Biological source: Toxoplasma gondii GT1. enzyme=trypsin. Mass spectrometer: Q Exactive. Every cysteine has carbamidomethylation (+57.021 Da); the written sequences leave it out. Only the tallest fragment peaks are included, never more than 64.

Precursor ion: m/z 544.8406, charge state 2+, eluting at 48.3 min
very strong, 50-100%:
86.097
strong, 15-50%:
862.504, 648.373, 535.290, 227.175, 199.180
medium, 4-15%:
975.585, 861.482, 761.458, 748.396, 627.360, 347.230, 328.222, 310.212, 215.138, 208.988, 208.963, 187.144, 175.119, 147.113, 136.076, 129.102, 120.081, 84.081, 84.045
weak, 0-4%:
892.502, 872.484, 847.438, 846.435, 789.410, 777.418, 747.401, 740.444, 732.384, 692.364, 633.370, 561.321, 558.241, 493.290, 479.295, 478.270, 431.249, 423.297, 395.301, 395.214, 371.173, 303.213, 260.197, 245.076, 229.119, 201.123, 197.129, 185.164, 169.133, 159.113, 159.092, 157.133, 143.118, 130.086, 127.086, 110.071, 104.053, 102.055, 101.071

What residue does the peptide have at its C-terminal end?
K, lysine.

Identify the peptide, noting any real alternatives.
- LLTLLGMSLK (very high, 99%)

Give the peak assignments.
86.10,imm. L/I
199.18,a2
862.50,y8
648.37,y6
535.29,y5
227.18,b2
761.46,y7
187.14,LT-CO internal
328.22,b3
310.21,b3-H2O
215.14,LT internal
129.10,y1-H2O
147.11,y1
347.23,y3
84.08,imm. K-NH3
975.59,y9
197.13,LT-H2O internal
479.30,y9-H2O^2+
478.27,y4
130.09,y1-NH3
423.30,b4-H2O
201.12,SL internal
104.05,imm. M
260.20,y2